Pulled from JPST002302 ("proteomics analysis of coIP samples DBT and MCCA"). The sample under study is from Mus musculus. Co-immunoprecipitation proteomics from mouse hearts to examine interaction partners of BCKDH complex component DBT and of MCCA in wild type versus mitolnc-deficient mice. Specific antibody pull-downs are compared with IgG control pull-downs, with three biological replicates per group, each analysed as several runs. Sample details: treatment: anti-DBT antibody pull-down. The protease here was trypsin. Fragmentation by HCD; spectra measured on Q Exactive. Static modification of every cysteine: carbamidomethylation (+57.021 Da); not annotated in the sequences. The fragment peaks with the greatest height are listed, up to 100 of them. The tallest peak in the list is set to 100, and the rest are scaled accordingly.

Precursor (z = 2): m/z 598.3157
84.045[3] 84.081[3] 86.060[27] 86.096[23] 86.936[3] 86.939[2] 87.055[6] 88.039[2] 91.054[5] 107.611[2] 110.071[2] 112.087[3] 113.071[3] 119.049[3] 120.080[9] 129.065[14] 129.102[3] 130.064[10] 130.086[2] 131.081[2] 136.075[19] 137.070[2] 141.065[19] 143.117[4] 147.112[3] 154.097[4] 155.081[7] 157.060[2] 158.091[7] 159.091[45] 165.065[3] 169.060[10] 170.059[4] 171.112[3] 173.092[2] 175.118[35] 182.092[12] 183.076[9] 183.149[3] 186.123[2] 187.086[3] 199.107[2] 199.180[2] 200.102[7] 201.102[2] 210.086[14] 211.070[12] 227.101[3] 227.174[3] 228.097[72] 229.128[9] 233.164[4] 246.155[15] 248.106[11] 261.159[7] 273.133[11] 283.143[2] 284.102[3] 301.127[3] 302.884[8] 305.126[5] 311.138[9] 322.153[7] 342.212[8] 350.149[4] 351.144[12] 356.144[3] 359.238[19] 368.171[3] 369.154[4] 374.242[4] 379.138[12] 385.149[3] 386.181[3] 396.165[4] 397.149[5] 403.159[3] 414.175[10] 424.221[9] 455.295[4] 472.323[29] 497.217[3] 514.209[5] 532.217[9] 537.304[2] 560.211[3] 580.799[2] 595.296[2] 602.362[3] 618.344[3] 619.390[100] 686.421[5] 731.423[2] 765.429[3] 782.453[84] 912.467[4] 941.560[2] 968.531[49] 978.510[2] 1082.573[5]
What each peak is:
175.118: y1
246.155: y2
359.238: y3
472.323: y4
619.390: y5
782.453: y6
968.531: y7
1082.573: y8
228.097: b2
414.175: b3
158.091: y1-NH3
229.128: y2-NH3
342.212: y3-NH3
455.295: y4-NH3
602.362: y5-NH3
765.429: y6-NH3
210.086: b2-H2O
211.070: b2-NH3
396.165: b3-H2O
397.149: b3-NH3
560.211: b4-NH3
86.060: a1
200.102: a2
386.181: a3
199.180: LL-CO internal
227.174: LL internal
233.164: FL-CO internal
261.159: FL internal
273.133: NW-CO internal
283.143: YF-CO internal
301.127: NW internal
311.138: YF internal
322.153: WY-CO internal
350.149: WY internal
374.242: FLL internal
424.221: YFL internal
497.217: WYF internal
537.304: YFLL internal
86.096: immonium L/I
87.055: immonium N
112.087: immonium R-NH3
120.080: immonium F
136.075: immonium Y
159.091: immonium W
Ranking:
  [+42.0106]-ANWYFLLAR [65%]
  none of these [35%]